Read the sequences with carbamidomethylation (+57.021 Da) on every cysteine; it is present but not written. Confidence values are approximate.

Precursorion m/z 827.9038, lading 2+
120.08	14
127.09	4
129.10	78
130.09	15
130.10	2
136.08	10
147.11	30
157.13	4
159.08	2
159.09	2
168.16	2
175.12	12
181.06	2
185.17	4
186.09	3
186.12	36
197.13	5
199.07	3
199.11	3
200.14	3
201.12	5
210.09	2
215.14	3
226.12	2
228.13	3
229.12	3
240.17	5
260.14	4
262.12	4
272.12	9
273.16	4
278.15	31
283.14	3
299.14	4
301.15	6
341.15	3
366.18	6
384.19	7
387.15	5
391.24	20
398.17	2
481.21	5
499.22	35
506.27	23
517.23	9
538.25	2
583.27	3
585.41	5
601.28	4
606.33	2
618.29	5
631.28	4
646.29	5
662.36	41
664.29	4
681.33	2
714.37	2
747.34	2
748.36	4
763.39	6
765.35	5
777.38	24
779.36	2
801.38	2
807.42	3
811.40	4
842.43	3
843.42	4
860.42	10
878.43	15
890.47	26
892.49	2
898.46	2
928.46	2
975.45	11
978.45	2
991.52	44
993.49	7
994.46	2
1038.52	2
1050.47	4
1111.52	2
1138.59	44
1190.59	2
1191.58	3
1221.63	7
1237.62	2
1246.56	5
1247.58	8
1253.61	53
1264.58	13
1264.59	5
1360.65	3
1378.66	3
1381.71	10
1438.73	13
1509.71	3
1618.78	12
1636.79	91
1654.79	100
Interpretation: ESGKDFTLDGVDLMK - near certain
Mods: none
Molecular formula: C71H115N17O26S
Calculated mass: 1653.7920 Da
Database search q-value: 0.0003
Measured neutral mass: 1653.793 Da
Residues whose order the peaks leave open: none
Peak identities:
147.11	y1+ +K
278.15	y2+ +M
391.24	y3+ +L
506.27	y4+ +D
662.36	y6+ +GV
777.38	y7+ +D
890.47	y8+ +L
991.52	y9+ +T
1138.59	y10+ +F
1253.61	y11+ +D
1381.71	y12+ +K
1438.73	y13+ +G
763.39	y14++ +S
517.23	b5+
664.29	b6+ +F
765.35	b7+ +T
878.43	b8+ +L
1050.47	b10+ +DG
1264.58	b12+ +VD
129.10	y1-H2O+
130.09	y1-NH3+
260.14	y2-H2O+
199.07	b2-H2O+
384.19	b4-H2O+
499.22	b5-H2O+
646.29	b6-H2O+
747.34	b7-H2O+
860.42	b8-H2O+
975.45	b9-H2O+
1246.56	b12-H2O+
186.12	int GK
197.13	int TL-H2O
201.12	int LD-CO
215.14	int TL
229.12	int LD
272.12	int DGV
273.16	int SGK
301.15	int GKD
387.15	int DGVD
120.08	immonium F

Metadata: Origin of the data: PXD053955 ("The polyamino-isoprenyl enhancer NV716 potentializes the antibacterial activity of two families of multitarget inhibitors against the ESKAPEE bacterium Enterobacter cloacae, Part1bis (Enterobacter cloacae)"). Sample organism: Enterobacter cloacae. Experimental condition: strain: ATCC 23355; material: cell lysate; extract: streptavidin enrichment of click-labelled proteins. The peptides come from proteins digested with trypsin. Instrument = Q Exactive Plus. Fragment peaks have been charge-reduced to 1+ wherever their charge could be determined.